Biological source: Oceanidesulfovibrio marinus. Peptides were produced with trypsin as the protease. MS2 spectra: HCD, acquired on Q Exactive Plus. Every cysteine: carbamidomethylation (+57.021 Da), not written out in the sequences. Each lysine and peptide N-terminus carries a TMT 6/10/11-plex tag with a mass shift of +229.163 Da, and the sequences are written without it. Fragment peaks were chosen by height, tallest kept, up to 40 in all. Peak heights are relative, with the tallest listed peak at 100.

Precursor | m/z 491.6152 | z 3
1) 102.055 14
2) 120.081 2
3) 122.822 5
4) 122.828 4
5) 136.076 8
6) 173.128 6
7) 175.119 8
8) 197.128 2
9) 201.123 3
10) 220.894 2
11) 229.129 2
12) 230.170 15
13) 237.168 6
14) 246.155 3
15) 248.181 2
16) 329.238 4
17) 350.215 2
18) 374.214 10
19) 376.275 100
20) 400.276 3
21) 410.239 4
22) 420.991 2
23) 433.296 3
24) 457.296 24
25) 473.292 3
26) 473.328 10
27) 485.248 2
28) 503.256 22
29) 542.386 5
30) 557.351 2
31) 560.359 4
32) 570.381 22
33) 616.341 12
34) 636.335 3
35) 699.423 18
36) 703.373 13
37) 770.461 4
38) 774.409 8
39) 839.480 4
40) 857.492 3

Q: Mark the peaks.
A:
- 102.055: immonium E
- 173.128: int SL-CO
- 175.119: y_1
- 201.123: int SL
- 229.129: y_2-NH3
- 230.170: cleaved tag
- 246.155: y_2
- 329.238: b_1
- 374.214: y_3
- 400.276: b_2
- 457.296: b_3
- 485.248: y_4-H2O
- 503.256: y_4
- 542.386: a_4
- 570.381: b_4
- 616.341: y_5
- 699.423: b_5
- 703.373: y_6
- 770.461: b_6
- 774.409: y_7
- 839.480: b_7-H2O
- 857.492: b_7

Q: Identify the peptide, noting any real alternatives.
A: VAGLEASLEQAR - 99%